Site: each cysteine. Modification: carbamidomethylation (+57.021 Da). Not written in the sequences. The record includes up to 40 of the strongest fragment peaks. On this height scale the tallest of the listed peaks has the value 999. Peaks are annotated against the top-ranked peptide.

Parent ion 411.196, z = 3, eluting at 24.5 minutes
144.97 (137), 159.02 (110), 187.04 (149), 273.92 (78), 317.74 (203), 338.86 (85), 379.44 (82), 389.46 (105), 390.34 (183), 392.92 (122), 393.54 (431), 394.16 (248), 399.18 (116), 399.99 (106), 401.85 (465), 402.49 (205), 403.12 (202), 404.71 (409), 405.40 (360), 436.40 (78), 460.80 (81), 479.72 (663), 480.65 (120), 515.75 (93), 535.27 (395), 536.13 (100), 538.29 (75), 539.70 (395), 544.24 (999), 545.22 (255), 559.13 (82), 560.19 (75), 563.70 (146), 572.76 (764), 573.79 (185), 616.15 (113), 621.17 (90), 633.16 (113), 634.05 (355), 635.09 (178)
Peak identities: b2 at 144.97 | b3 at 273.92 | b8-18^2 at 390.34 | b8^2 at 399.18 | parent-18^3 at 405.40 | y7^2 at 436.40 | y8^2 at 479.72 | y9^2 at 544.24 | y10^2 at 572.76 | y5 at 621.17
Call: SGESHLDAM(ox)LR (confidence 99%)
PTMs: oxidation on M9 | Molecular formula: C49H82N16O19S | Bond coverage: 6 of 10 | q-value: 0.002

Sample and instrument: Untargeted LC-MS runs of samples labelled Opuntia (prickly pear cactus), in two groups coded E and EndoR that were acquired on different occasions. Digestion enzyme: trypsin. Fragmented by CID. Low-resolution MS/MS; allow 0.5 m/z on fragment masses.